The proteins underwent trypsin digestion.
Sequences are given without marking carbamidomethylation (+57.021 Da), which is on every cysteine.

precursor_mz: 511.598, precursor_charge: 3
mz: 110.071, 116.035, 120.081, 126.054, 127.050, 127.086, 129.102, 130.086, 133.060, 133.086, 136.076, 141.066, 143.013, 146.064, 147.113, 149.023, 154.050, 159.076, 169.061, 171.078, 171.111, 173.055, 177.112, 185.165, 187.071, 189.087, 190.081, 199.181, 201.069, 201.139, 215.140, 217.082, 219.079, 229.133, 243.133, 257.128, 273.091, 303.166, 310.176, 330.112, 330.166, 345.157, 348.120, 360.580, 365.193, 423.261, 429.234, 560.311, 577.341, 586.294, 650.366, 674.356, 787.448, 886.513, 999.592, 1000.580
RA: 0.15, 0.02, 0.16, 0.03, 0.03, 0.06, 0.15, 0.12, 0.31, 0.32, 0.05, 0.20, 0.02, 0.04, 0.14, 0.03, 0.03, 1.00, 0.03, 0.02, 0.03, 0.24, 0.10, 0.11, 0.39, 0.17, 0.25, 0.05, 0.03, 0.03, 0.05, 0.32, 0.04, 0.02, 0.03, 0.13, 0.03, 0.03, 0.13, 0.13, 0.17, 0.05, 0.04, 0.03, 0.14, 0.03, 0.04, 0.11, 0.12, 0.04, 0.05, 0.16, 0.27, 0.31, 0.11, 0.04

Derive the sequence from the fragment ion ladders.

From precursor m/z 511.598 and charge 3+, the neutral mass comes to 1531.772 Da.

Reading the y ions from the C-terminus, with water plus a proton (19.018) as the start:
y1 147.113: +128.095 = K
y2 310.176: +163.063 = Y
y3 423.261: +113.085 = L/I
y4 560.311: +137.050 = H
y5 674.356: +114.045 = N
y6 787.448: +113.092 = L/I
y7 886.513: +99.065 = V
y8 999.592: +113.079 = L/I
From the end of the y ladder to the whole peptide (MH+): 533.19 = residues left unassigned

Partial sequence: <gap 533.19>LVLNHLYK. Mass does not tell L from I, so L stands for either.

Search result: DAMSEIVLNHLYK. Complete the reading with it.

- DAMSE: calculated 533.179, observed 533.19
Calculated mass 1531.770 Da; observed 1531.772 Da.

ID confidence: 99%
Peaks accounted for: 147.113 y1, 310.176 y2, 423.261 y3, 560.311 y4, 674.356 y5, 787.448 y6, 886.513 y7, 999.592 y8, 187.071 b2, 129.102 y1-H2O, 130.086 y1-NH3, 169.061 b2-H2O, 159.076 a2, 189.087 internal-SE-CO, 201.069 internal-MS-H2O, 215.140 internal-EI-CO, 217.082 internal-SE, 219.079 internal-MS, 243.133 internal-EI, 330.112 internal-MSE-H2O, 330.166 internal-SEI, 348.120 internal-MSE, 365.193 internal-LNH, 429.234 internal-SEIV, 110.071 imm. H, 136.076 imm. Y